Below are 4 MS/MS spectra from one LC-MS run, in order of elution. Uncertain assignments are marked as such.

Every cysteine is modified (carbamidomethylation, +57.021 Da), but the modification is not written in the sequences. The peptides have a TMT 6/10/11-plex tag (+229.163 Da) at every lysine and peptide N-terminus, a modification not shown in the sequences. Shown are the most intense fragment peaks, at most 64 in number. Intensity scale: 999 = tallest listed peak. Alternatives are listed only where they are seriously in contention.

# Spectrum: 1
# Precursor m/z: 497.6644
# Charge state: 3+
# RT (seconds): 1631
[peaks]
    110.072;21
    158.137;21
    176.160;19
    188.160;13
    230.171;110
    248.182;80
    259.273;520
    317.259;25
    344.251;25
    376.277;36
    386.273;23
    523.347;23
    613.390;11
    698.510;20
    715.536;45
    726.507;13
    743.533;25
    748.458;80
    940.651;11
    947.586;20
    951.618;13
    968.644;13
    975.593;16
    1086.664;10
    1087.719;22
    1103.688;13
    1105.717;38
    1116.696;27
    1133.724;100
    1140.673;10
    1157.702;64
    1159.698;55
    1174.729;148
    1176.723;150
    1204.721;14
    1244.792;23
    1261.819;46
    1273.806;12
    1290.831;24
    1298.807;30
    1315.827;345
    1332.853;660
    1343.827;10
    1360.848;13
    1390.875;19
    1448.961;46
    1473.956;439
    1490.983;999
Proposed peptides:
1. RKMLAGK [outside chance]
Neutral mass: 1489.971 Da
Fragment annotation:
230.171 → tag ion
376.277 → y_1
386.273 → b_1
715.536 → a_2
726.507 → b_2-NH3
743.533 → b_2
748.458 → y_5
1105.717 → y_6
1490.983 → precursor

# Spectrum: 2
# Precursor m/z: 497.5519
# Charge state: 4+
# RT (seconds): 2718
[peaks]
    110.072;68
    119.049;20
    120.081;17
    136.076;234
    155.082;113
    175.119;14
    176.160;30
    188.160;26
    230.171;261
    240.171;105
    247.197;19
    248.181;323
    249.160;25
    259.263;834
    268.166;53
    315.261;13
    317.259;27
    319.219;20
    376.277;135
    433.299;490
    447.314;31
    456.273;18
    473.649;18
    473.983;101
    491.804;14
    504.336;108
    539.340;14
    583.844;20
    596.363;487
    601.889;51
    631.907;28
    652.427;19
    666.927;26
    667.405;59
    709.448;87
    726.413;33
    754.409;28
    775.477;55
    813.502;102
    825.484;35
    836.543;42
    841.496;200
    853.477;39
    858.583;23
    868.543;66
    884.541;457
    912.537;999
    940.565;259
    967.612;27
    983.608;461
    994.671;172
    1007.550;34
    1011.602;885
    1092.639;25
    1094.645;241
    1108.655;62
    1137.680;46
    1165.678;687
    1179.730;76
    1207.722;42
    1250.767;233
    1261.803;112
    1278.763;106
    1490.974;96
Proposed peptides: none found
Neutral mass: 1986.178 Da

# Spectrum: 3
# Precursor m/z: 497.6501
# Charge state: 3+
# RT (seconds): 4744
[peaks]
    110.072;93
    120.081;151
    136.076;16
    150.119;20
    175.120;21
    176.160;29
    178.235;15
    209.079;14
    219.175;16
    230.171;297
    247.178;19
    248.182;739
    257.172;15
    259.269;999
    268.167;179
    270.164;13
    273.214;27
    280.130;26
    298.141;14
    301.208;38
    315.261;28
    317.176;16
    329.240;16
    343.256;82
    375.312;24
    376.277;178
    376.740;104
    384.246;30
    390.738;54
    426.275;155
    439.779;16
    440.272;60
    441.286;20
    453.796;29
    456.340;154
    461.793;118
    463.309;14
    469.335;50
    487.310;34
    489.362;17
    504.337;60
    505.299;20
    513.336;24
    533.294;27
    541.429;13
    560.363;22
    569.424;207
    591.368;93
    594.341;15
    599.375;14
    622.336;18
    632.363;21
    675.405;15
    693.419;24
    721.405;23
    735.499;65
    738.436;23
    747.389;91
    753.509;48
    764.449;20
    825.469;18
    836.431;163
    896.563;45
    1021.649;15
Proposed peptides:
1. ILLPSFSQK [secure]
Bonds covered: 8 of 8
Protein: Bifunctional cytochrome P450/NADPH--P450 reductase 2 (cypB, O08336)
Neutral mass: 1489.928 Da
Fragment annotation:
120.081 → Imm-F
230.171 → tag ion
315.261 → a_1
343.256 → b_1
376.277 → y_1
456.340 → b_2
487.310 → y_2-NH3
504.337 → y_2
541.429 → a_3
569.424 → b_3
591.368 → y_3
721.405 → y_4-NH3
735.499 → b_5-H2O
738.436 → y_4
753.509 → b_5
825.469 → y_5

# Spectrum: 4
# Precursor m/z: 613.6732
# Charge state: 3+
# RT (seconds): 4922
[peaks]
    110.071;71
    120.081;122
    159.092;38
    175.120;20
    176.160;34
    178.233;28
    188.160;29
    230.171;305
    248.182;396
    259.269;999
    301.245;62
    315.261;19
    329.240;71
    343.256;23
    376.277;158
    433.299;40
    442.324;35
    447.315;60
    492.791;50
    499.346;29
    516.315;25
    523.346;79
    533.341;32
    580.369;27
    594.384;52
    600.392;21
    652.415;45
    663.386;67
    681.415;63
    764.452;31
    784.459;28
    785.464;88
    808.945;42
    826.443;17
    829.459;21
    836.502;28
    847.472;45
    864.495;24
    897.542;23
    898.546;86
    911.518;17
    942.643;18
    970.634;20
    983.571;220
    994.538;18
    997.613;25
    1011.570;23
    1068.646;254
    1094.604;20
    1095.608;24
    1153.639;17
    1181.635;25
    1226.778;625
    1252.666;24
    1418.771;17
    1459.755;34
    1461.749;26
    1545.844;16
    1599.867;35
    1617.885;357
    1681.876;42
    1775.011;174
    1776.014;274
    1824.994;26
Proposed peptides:
1. FRFPSFM(+15.99)SAFK [probable]
Bonds covered: 7 of 10
Neutral mass: 1837.998 Da
Fragment annotation:
120.081 → Imm-F
230.171 → tag ion
376.277 → y_1
516.315 → b_2-NH3
523.346 → y_2
533.341 → b_2
594.384 → y_3
652.415 → a_3
663.386 → b_3-NH3
681.415 → y_4
764.452 → y_5-CH4SO
836.502 → a_5
847.472 → b_5-NH3
864.495 → b_5
911.518 → y_6-CH4SO
983.571 → a_6
994.538 → b_6-NH3
1011.570 → b_6
1094.604 → b_7-CH4SO
1095.608 → y_8-CH4SO
1181.635 → b_8-CH4SO
1252.666 → b_9-CH4SO

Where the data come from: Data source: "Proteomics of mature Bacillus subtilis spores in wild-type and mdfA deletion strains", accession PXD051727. In terms of species, the sample is from Bacillus subtilis PY79. Spores lysed in 8 M urea, reduced with TCEP, alkylated with chloroacetamide, digested with LysC and trypsin, C18 desalted, TMT10plex labelled, high-pH reversed-phase fractionated into 8 fractions; nano-UPLC C18 with Orbitrap Fusion Lumos HCD data-dependent acquisition. Sample details: strain: PY79; material: mature spores; extract: high pH reversed-phase peptide fraction; fraction: 8. Enzyme: trypsin.